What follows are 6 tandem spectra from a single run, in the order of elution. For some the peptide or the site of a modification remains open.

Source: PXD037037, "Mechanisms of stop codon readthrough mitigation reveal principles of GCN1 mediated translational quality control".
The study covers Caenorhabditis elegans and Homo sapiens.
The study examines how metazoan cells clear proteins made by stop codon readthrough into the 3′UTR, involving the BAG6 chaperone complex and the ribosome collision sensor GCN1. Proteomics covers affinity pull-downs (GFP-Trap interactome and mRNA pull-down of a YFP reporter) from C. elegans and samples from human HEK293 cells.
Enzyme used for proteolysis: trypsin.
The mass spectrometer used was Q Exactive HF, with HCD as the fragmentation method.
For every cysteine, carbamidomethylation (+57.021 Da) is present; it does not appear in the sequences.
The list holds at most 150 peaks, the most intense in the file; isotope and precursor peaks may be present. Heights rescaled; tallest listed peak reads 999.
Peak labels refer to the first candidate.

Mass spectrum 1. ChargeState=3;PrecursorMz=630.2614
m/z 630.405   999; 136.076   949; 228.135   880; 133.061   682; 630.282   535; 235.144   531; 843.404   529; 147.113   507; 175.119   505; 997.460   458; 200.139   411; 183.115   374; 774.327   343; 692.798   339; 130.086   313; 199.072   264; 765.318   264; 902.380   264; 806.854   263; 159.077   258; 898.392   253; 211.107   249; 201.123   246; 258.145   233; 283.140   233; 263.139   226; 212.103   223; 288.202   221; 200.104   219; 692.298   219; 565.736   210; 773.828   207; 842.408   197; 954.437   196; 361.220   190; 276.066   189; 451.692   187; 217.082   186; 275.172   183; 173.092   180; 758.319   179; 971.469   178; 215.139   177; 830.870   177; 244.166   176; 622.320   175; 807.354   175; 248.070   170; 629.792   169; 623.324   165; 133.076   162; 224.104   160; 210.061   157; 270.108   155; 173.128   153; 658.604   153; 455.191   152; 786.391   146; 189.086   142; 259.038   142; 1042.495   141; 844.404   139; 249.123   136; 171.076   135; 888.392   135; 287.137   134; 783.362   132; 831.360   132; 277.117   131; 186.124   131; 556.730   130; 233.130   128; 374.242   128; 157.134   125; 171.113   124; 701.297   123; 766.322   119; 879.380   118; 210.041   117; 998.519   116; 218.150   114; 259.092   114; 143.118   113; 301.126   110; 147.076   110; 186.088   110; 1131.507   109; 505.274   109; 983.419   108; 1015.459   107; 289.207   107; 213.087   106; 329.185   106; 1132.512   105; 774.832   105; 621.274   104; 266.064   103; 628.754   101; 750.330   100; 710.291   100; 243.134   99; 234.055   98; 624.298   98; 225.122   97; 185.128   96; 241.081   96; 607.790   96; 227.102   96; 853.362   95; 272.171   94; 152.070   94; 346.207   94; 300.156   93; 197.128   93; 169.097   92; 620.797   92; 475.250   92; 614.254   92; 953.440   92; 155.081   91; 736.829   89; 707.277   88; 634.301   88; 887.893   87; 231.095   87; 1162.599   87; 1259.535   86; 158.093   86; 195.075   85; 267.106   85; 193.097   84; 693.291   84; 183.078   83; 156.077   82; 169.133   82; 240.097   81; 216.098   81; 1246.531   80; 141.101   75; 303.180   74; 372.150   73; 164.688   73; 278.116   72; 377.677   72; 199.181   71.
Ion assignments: y1 175.119, y3 361.220, y6 765.318, y7 902.380, y7(2+) 451.692, y8 1015.459, y10 1259.535, y12(2+) 701.297, y13(2+) 758.319, y14(2+) 806.854, b2 276.066, y1-NH3 158.093, y8-H2O 997.460, y10-H2O(2+) 621.274, y12-H2O(2+) 692.298, y12-NH3(2+) 692.798, a2 248.070, y6+i 766.322, y14(2+)+i 807.354
Peptide candidates:
#1 DCPNAADELHCEDVSR via the M+1 peak	99%

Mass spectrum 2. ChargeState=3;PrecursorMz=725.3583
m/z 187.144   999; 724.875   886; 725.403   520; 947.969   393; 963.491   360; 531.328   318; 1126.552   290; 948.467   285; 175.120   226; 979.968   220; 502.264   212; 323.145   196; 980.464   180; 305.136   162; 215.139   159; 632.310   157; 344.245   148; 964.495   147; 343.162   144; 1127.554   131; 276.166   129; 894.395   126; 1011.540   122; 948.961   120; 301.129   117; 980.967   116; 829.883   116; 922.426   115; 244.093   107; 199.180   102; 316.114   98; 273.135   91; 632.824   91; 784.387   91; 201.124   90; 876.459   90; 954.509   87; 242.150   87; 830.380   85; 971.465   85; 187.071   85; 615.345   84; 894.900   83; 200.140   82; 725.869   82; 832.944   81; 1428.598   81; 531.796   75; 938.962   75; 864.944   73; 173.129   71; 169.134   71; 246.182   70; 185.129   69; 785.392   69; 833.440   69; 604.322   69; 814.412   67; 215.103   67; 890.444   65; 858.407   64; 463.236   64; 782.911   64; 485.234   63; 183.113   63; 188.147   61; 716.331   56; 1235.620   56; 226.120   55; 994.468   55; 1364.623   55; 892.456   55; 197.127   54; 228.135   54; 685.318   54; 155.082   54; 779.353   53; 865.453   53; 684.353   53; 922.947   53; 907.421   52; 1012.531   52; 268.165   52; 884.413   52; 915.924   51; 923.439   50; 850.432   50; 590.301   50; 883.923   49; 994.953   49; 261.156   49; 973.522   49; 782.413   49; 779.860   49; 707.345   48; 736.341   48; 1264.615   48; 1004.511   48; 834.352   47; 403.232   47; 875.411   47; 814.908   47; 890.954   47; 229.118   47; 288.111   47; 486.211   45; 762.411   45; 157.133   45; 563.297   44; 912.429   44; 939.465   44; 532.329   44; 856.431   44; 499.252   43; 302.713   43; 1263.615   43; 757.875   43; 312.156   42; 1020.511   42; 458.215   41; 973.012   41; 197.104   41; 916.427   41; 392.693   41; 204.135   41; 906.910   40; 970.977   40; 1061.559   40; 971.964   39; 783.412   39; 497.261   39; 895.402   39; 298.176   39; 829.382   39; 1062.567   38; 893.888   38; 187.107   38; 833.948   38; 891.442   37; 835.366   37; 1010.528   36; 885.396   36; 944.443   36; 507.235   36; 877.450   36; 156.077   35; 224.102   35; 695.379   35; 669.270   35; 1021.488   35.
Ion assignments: y4 531.328, y9(2+) 563.297, y11(2+) 684.353, y12(2+) 757.875, y13(2+) 814.412, y14(2+) 864.944, y16(2+) 979.968, b2 215.139, y13-CH4SO(2+) 782.413, y14-CH4SO(2+) 832.944, y14-NH3(2+) 856.431, y16-H2O(2+) 970.977, y16-NH3(2+) 971.465, b2-H2O 197.127, b3-H2O 312.156, b16-NH3(2+) 947.969, a2 187.144, a2+i 188.147, y4+i 532.329, y13-CH4SO(2+)+i 782.911, y13-CH4SO(2+)+2i 783.412, y13(2+)+i 814.908, y14-CH4SO(2+)+i 833.440, y14-CH4SO(2+)+2i 833.948, b16-NH3(2+)+i 948.467, b16-NH3(2+)+2i 948.961, y16-NH3(2+)+i 971.964, y16(2+)+i 980.464, y16(2+)+2i 980.967
Peptide candidates:
#1 TLDDTLM(+15.99)IEGRHEDIRDK via the M+1 peak	90%

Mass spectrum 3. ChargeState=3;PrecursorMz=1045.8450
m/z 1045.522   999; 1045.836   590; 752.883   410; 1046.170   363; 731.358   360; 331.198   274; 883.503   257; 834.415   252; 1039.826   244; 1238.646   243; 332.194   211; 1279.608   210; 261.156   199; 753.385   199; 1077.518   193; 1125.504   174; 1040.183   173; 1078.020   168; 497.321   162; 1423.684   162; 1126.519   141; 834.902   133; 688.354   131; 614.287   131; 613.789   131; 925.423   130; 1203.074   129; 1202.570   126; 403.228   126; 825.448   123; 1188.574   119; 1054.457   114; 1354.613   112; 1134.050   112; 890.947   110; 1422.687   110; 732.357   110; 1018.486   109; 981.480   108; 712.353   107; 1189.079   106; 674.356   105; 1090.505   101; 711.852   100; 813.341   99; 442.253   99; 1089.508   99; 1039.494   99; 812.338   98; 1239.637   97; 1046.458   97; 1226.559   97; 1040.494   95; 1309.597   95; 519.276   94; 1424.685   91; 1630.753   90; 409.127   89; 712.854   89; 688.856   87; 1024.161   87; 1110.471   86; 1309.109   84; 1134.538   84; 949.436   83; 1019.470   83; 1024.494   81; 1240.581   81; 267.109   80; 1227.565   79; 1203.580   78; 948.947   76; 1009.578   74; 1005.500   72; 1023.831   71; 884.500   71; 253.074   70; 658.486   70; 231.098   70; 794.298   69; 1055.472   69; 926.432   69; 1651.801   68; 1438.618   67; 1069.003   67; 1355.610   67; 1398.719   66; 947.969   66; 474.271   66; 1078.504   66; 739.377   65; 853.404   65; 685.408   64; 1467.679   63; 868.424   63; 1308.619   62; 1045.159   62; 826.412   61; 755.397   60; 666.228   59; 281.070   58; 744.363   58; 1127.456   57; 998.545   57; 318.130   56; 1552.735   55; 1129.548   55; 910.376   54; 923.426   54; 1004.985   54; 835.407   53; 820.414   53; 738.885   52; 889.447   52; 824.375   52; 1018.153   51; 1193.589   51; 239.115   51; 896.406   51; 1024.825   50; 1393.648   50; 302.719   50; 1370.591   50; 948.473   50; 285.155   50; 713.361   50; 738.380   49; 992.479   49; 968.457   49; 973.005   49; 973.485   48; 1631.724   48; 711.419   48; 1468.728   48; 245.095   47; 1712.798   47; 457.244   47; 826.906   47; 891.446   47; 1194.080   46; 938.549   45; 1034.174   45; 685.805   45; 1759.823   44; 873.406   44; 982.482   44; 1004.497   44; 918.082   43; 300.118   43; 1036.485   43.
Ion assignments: y3 331.198, y5 519.276, y7 731.358, y8 868.424, y9 981.480, y12 1240.581, y13 1354.613, y14 1467.679, y15 1630.753, y16 1759.823, y17(2+) 948.947, b6 711.419, b7 825.448, b8 938.549, b9 1009.578, b11 1238.646, b12(2+) 688.354, b13(2+) 752.883, b14(2+) 834.415, b15(2+) 890.947, b16(2+) 947.969, b19(2+) 1077.518, b20(2+) 1134.050, b21(2+) 1202.570, b23(2+) 1308.619, y10-H2O 1078.504, y19-H2O(2+) 1054.457, b13-NH3(2+) 744.363, b19-NH3(2+) 1069.003, b21-H2O(2+) 1193.589, b25-H2O(2+) 1393.648, parent-H2O(3+) 1039.494, parent-NH3(3+) 1039.826, internal PDS 300.118, b12(2+)+i 688.856, y7+i 732.357, b13(2+)+i 753.385, b15(2+)+i 891.446, b16(2+)+i 948.473, y9+i 982.482, b19(2+)+i 1078.020, b21-H2O(2+)+i 1194.080, b21(2+)+i 1203.074, b21(2+)+2i 1203.580, y13+i 1355.610
Peptide candidates:
#1 REVVNINIANDHEYLNSGDLHPDSTPSK via the M+1 peak	90%

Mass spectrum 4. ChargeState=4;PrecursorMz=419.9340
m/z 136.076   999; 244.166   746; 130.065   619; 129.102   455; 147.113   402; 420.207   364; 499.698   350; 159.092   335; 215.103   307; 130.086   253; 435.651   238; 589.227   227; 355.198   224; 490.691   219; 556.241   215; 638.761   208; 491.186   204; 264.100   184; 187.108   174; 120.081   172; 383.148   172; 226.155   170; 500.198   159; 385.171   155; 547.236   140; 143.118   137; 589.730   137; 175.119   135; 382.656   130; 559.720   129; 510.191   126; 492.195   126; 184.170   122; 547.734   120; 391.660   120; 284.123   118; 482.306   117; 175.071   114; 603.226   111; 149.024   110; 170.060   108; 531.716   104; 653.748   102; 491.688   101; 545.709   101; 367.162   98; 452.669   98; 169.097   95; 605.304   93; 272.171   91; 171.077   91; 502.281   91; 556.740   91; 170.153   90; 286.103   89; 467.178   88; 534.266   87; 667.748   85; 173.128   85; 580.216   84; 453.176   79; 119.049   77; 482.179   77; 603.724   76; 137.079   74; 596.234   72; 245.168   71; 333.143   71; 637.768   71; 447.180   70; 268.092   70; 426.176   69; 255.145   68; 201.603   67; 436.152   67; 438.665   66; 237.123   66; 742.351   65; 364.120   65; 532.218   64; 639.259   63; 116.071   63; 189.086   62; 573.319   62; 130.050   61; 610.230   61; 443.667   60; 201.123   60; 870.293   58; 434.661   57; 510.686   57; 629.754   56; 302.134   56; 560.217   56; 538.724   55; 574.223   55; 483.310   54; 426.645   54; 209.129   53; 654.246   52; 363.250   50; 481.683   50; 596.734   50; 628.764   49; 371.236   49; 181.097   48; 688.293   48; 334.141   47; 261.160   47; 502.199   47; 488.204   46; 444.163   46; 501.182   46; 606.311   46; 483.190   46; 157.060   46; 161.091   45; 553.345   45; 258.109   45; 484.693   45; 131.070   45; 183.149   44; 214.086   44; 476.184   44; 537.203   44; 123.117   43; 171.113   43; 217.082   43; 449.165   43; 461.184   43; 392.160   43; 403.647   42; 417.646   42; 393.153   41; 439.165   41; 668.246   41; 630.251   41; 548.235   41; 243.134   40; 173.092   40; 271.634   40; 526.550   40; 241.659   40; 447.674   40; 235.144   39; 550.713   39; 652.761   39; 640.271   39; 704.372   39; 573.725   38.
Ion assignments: y1 147.113, y2 244.166, y3(2+) 187.108, y8(2+) 499.698, y9(2+) 556.241, y10(2+) 637.768, y11(2+) 688.293, b2 215.103, b3 302.134, y1-H2O 129.102, y1-NH3 130.086, y2-H2O 226.155, y3-H2O 355.198, y4-NH3(2+) 271.634, y7-H2O(2+) 447.180, y8-H2O(2+) 490.691, y8-NH3(2+) 491.186, y9-H2O(2+) 547.236, y10-H2O(2+) 628.764, b3-H2O 284.123, b4-H2O 385.171, internal DSTY 467.178, immonium Y 136.076, immonium W 159.092, immonium Y+i 137.079, y2+i 245.168, y8-NH3(2+)+i 491.688, y8(2+)+i 500.198, y9-H2O(2+)+i 547.734, y9-H2O(2+)+2i 548.235, y9(2+)+i 556.740
Peptide candidates:
#1 VDSTYLSEANWEPK with a calcium ion in place of two protons (+37.947 Da) (unlocalised)	90%

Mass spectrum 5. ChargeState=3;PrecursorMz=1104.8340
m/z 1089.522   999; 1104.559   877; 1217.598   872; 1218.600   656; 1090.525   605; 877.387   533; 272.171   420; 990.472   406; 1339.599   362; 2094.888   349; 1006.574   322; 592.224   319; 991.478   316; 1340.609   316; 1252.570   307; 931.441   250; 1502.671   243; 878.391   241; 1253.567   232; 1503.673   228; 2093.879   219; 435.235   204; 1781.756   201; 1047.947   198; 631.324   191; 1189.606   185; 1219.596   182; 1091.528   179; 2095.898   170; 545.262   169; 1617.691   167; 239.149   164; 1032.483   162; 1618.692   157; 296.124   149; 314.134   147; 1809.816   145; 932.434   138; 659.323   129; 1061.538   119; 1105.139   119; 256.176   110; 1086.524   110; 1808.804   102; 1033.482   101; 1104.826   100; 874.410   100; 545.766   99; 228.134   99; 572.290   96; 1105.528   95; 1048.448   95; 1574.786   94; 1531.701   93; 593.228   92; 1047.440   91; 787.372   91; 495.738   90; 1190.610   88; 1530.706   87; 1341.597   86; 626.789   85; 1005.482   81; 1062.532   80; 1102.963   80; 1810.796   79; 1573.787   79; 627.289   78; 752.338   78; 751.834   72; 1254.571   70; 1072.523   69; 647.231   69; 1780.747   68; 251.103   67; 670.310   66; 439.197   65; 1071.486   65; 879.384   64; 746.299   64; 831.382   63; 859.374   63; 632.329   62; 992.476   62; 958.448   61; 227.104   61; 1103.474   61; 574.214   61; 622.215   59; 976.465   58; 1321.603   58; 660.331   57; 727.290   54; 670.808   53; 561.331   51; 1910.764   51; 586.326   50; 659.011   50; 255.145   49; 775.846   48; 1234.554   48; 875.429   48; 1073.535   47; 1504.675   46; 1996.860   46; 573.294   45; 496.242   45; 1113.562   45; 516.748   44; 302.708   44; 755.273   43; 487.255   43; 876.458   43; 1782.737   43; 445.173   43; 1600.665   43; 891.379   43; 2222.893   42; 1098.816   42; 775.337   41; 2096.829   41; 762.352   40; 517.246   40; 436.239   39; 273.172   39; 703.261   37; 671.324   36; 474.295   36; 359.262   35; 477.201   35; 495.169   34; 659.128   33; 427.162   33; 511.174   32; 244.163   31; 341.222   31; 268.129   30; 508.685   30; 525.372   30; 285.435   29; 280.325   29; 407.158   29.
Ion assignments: y2 272.171, y3 435.235, y4 572.290, y5 659.323, y6 787.372, y7 874.410, y8 931.441, y9 1032.483, y9(2+) 516.748, y10(2+) 545.262, y11 1252.570, y11(2+) 626.789, y12 1339.599, y12(2+) 670.310, y13 1502.671, y13(2+) 751.834, y14 1617.691, y15 1780.747, y17 1996.860, y18 2093.879, y18(2+) 1047.440, b2 256.176, b5 631.324, b6 762.352, b7 877.387, b7(2+) 439.197, b8 990.472, b8(2+) 495.738, b9 1089.522, b10 1217.598, b13 1530.706, b15 1808.804, y2-NH3 255.145, y10-H2O 1071.486, y11-H2O 1234.554, y12-H2O 1321.603, y14-NH3 1600.665, b2-NH3 239.149, b7-H2O 859.374, b9-NH3 1072.523, b18-NH3(2+) 1102.963, a9 1061.538, a10 1189.606, internal VQ 228.134, internal YS 251.103, internal PSE-H2O 296.124, internal PSE 314.134, internal SEYD 495.169, internal PSEYD 592.224, internal PYDMD 622.215, y2+i 273.172, y3+i 436.239, b8(2+)+i 496.242, y9(2+)+i 517.246, y10(2+)+i 545.766, y4+i 573.294, internal PSEYD+i 593.228, y11(2+)+i 627.289, b5+i 632.329, y5+i 660.331, y12(2+)+i 670.808, y13(2+)+i 752.338, b7+i 878.391, b8+i 991.478, b8+2i 992.476, y9+i 1033.482, y18(2+)+i 1047.947, y18(2+)+2i 1048.448, b9-NH3+i 1073.535, b9+i 1090.525, b9+2i 1091.528, b18-NH3(2+)+i 1103.474, a10+i 1190.610, b10+i 1218.600, b10+2i 1219.596, y11+i 1253.567, y11+2i 1254.571, y12+i 1340.609, y13+i 1503.673, y13+2i 1504.675, b13+i 1531.701, y14+i 1618.692, y15+i 1781.756, b15+i 1809.816, y18+i 2094.888, y18+2i 2095.898
Peptide candidates:
#1 VRPYDMDIVQPSEYDYSYGTGSQSHYPR via the M+2 peak	99%

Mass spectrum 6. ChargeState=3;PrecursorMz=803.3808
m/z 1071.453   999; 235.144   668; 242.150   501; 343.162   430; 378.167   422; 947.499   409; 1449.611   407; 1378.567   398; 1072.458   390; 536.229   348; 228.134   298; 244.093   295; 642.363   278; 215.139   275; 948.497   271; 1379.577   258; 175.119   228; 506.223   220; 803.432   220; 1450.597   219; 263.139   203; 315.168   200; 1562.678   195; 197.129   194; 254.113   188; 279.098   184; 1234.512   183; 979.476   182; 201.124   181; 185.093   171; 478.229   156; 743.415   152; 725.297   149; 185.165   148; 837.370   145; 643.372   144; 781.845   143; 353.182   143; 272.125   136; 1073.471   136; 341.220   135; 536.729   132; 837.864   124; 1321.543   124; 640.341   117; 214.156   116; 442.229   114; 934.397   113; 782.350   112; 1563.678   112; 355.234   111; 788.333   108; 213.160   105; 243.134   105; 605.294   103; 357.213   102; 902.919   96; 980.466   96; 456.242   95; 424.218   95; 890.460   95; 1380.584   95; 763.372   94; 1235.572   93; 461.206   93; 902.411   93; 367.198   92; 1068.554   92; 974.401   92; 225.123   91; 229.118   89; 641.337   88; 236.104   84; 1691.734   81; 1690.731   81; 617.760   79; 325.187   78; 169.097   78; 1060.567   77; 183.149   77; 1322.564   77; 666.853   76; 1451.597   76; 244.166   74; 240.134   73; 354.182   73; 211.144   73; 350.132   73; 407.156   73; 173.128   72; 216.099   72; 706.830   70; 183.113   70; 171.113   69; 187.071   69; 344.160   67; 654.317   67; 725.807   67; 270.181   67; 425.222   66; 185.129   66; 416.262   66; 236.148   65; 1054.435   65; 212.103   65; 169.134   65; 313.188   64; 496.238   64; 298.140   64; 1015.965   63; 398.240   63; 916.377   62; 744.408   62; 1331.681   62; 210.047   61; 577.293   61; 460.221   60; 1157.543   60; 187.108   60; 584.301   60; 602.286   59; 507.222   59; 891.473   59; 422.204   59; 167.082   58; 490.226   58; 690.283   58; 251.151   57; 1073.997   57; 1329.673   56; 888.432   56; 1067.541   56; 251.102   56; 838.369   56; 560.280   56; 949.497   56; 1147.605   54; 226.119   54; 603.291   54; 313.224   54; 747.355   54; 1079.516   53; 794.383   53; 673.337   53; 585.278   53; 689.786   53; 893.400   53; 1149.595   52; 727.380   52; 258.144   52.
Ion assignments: no ion series assigned
Peptide candidates: no peptide assigned